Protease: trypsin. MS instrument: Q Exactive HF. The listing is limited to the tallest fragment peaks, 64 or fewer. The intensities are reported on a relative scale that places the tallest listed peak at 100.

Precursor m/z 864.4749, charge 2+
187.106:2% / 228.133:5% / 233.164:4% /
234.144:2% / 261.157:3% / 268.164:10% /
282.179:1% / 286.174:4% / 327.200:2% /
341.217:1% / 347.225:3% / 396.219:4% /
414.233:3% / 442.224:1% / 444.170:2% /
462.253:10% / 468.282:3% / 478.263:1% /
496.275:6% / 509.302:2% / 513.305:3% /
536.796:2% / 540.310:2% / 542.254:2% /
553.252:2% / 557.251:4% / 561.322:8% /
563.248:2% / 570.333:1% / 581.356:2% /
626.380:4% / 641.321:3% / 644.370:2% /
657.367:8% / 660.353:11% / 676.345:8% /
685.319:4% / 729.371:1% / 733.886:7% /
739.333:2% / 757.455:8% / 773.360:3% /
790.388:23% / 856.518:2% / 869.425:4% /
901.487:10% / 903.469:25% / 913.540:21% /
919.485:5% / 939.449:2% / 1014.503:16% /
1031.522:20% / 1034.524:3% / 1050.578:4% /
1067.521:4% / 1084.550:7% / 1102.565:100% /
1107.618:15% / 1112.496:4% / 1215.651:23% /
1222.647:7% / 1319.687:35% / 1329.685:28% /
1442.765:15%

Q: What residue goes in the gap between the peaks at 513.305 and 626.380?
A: gap=113.075; residue=leucine or isoleucine (L/I); residue mass=113.084

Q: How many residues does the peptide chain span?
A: The peptide has 16 residues.

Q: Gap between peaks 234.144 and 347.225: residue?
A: Gap 113.081: leucine or isoleucine (L/I), residue mass 113.084.

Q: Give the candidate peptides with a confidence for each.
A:
1) VSVLNIAQINDVDLSK | 99%

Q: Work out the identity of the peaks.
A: b2 = 187.106, int(LN) = 228.133, y2 = 234.144, b3-H2O = 268.164, b3 = 286.174, int(VLN) = 327.200, int(LNI) = 341.217, y3 = 347.225, int(SVLN) = 414.233, int(INDV) = 442.224, int(NDVD) = 444.170, y4 = 462.253, b5-NH3 = 496.275, b5 = 513.305, y5 = 561.322, b6 = 626.380, y6 = 676.345, y7-NH3 = 773.360, y7 = 790.388, y8 = 903.469, y9-NH3 = 1014.503, y9 = 1031.522, y10-H2O = 1084.550, y10 = 1102.565, y11 = 1215.651, y12 = 1329.685, y13 = 1442.765